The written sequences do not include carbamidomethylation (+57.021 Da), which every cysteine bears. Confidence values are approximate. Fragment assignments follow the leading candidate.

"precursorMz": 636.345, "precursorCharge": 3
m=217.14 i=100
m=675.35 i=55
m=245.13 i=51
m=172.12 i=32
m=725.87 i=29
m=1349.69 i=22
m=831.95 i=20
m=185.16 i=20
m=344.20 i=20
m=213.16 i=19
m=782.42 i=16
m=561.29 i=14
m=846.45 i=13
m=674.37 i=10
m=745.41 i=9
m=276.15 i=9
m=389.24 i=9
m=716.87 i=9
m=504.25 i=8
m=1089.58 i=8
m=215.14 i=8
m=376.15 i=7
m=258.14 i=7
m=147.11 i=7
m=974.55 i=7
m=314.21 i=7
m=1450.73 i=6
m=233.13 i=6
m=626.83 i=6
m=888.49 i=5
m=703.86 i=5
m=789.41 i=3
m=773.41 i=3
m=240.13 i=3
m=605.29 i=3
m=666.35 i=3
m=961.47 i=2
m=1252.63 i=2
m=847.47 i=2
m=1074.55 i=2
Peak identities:
y1	147.11
internal LV-CO	185.16
internal LV	213.16
internal IT	215.14
a2	217.14
b2	245.13
y2-H2O	258.14
y2	276.15
internal VIT	314.21
b3	344.20
internal PYD	376.15
y3	389.24
internal PYDK	504.25
y5	561.29
internal PYDKT	605.29
y11^2+	626.83
y12-H2O^2+	666.35
y6	674.37
y12^2+	675.35
y13-H2O^2+	716.87
y13^2+	725.87
y7	745.41
y14-H2O^2+	773.41
y14^2+	782.42
y15^2+	831.95
y8	846.45
y16^2+	888.49
y9	974.55
y10	1089.58
y11	1252.63
y12	1349.69
y13	1450.73
Proposed sequence: MLVITPYDKTAIGDIEK, high, 99%
Molecular formula: C86H143N19O27S
Calculated monoisotopic mass: 1906.0122 Da
Share of listed intensity explained: 90%
Bonds covered: 15 of 16
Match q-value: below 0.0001
Neutral mass: 1906.013 Da
Order not shown by the fragments: G13-D14

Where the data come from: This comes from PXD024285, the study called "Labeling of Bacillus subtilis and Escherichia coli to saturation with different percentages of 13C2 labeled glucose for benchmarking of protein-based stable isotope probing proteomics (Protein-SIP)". Organisms in this study: Escherichia coli and Bacillus subtilis subsp. subtilis 6051-HGW. Benchmark for protein-based stable isotope probing: Escherichia coli and Bacillus subtilis pure cultures were grown to saturation labeling with glucose in which 0 to 10% was replaced by single-carbon labeled 13C2 glucose (eight levels, triplicate cultures). Proteomes were measured to test algorithms estimating 13C content of peptides. Sample details: strain: ATCC 6051; material: cells; medium: Bacillus minimal medium with glucose; treatment: glucose-2-13C labeling; dose: 0% 13C2 glucose (natural abundance). Digestion of the proteins employed trypsin. Instrument used: Q Exactive Plus. Fragmentation used: HCD.